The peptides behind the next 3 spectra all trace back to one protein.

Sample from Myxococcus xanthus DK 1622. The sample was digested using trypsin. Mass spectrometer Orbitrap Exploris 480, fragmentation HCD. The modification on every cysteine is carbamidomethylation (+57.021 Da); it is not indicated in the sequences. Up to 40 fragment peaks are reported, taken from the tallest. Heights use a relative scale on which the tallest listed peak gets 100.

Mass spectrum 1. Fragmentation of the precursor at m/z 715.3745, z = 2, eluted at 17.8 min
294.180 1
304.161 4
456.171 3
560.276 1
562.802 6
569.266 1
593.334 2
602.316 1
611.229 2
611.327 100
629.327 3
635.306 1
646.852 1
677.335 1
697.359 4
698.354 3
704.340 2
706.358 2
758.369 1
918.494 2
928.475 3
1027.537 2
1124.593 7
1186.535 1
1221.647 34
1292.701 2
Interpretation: HAPPVGLEPVEER
Match probability: 0.99
Lower-ranked matches: none found
Fragment ions: [(294.180, "int PPV"), (304.161, "y2"), (562.802, "y10²⁺"), (593.334, "int PPVGLE"), (602.316, "y11-H2O²⁺"), (611.327, "y11²⁺"), (629.327, "y5"), (646.852, "y12²⁺"), (758.369, "y6"), (928.475, "y8"), (1027.537, "y9"), (1124.593, "y10"), (1221.647, "y11"), (1292.701, "y12")]

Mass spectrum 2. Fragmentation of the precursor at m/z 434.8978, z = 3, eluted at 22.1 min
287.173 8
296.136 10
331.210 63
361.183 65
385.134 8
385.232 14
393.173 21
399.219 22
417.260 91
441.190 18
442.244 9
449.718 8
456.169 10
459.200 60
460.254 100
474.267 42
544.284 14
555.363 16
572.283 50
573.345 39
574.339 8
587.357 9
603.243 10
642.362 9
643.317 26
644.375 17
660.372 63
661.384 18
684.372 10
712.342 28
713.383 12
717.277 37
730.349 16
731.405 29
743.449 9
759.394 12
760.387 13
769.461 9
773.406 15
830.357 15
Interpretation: HASYLASLEGVR
Match probability: 0.99
Lower-ranked matches: none found
Fragment ions: [(287.173, "y5²⁺"), (296.136, "b3"), (331.210, "y3"), (441.190, "b4-H2O"), (442.244, "y4-H2O"), (459.200, "b4"), (460.254, "y4"), (572.283, "b5"), (573.345, "y5"), (642.362, "y6-H2O"), (643.317, "b6"), (660.372, "y6"), (712.342, "b7-H2O"), (713.383, "y7-H2O"), (730.349, "b7"), (731.405, "y7")]
Further peaks fit a co-eluting peptide: CSHAFNLLDAR (3+), giving y3 361.183, b4 456.169, y4 474.267, b6 717.277

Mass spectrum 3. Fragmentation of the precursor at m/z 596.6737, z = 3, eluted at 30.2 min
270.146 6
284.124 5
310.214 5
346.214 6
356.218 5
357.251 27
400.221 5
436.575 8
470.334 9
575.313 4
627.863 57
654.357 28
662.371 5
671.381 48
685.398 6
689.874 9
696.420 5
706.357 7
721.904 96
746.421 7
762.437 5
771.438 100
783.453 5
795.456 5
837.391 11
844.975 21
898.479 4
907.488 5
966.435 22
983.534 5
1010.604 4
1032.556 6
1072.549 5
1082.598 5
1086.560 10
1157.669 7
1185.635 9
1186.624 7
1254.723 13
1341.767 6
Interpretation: VFVTSPFSARPELPLK
Match probability: 0.99
Lower-ranked matches: none found
Fragment ions: [(346.214, "b3"), (357.251, "y3"), (470.334, "y4"), (627.863, "y11²⁺"), (662.371, "y12-H2O²⁺"), (671.381, "y12²⁺"), (721.904, "y13²⁺"), (762.437, "y14-H2O²⁺"), (771.438, "y14²⁺"), (844.975, "y15²⁺"), (1010.604, "y9"), (1157.669, "y10"), (1254.723, "y11"), (1341.767, "y12")]
Further peaks fit a co-eluting peptide: LLEMMESLAR (2+), giving b3 356.218, y5 575.313, y6 706.357, y7 837.391, y8 966.435

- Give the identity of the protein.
  Methyltransferase type 12 domain-containing protein (MXAN_4620, Q1D3I5).

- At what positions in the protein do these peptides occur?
  HASYLASLEGVR (129-140), HAPPVGLEPVEER (156-168), VFVTSPFSARPELPLK (589-604).

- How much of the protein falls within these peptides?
  6%, that is 41 of 724 residues.